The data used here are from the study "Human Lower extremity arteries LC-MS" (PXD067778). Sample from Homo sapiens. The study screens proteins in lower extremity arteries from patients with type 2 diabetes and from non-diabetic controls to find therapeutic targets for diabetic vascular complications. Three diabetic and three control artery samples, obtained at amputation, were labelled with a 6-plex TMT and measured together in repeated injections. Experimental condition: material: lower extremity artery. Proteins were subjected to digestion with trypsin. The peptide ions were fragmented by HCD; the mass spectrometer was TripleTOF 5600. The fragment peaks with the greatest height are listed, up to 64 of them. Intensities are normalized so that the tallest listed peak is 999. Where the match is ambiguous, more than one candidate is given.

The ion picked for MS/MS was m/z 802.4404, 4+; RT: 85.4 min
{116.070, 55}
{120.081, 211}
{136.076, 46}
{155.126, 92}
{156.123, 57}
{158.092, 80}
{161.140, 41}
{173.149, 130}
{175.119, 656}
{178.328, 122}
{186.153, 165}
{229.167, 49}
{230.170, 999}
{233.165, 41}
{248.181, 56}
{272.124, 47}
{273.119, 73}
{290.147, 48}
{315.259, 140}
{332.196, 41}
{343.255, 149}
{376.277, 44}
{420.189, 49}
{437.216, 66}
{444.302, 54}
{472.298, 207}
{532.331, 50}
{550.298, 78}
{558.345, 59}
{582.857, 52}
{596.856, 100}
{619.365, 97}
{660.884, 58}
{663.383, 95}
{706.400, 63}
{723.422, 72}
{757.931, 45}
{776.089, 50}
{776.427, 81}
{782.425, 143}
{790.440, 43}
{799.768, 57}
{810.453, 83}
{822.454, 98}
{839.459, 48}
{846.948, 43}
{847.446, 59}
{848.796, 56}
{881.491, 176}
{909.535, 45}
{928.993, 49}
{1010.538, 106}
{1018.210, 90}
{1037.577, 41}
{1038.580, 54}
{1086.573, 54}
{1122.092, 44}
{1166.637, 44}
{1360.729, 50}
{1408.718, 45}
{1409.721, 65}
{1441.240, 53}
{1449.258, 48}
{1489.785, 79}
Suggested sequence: [TMT6plex]-IEFSK[TMT6plex]EQQDEFK[TMT6plex]EAFLLFDR (prob. 99%)
Modifications: a TMT 6/10/11-plex tag on the N-terminus, a TMT 6/10/11-plex tag on K5 and a TMT 6/10/11-plex tag on K12; Elemental formula: C140[13C]12H231N30[15N]3O42; Calculated monoisotopic mass: 3205.7268 Da; Error: +1.8 ppm; Intensity explained: 69%; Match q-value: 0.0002; Species: Homo sapiens; Stretches of unproven order: Q8-D9, F11-K12
Matched peaks:
{116.070, 55} (n/a)
{120.081, 211} (imm. F)
{136.076, 46} (n/a)
{155.126, 92} (n/a)
{156.123, 57} (n/a)
{158.092, 80} (y1-NH3)
{161.140, 41} (n/a)
{173.149, 130} (n/a)
{175.119, 656} (y1)
{178.328, 122} (n/a)
{186.153, 165} (n/a)
{229.167, 49} (n/a)
{230.170, 999} (tag ion)
{233.165, 41} (n/a)
{248.181, 56} (n/a)
{272.124, 47} (n/a)
{273.119, 73} (y2-NH3)
{290.147, 48} (y2)
{315.259, 140} (a1)
{332.196, 41} (y5++)
{343.255, 149} (b1)
{376.277, 44} (n/a)
{420.189, 49} (y3-NH3)
{437.216, 66} (y3)
{444.302, 54} (a2)
{472.298, 207} (b2)
{532.331, 50} (b5++)
{550.298, 78} (y4)
{558.345, 59} (internal K[TMT6plex]EA)
{582.857, 52} (n/a)
{596.856, 100} (b6++)
{619.365, 97} (b3)
{660.884, 58} (b7++)
{663.383, 95} (y5)
{706.400, 63} (b4)
{723.422, 72} (n/a)
{757.931, 45} (y10++)
{776.089, 50} (b13+++)
{776.427, 81} (b13+++ isotope)
{782.425, 143} (b9++)
{790.440, 43} (n/a)
{799.768, 57} (b14+++)
{810.453, 83} (y6)
{822.454, 98} (y11++)
{839.459, 48} (n/a)
{846.948, 43} (b10++)
{847.446, 59} (b10++ isotope)
{848.796, 56} (b15+++)
{881.491, 176} (y7)
{909.535, 45} (n/a)
{928.993, 49} (n/a)
{1010.538, 106} (y8)
{1018.210, 90} (n/a)
{1037.577, 41} (n/a)
{1038.580, 54} (n/a)
{1086.573, 54} (n/a)
{1122.092, 44} (n/a)
{1166.637, 44} (n/a)
{1360.729, 50} (n/a)
{1408.718, 45} (n/a)
{1409.721, 65} (n/a)
{1441.240, 53} (n/a)
{1449.258, 48} (n/a)
{1489.785, 79} (n/a)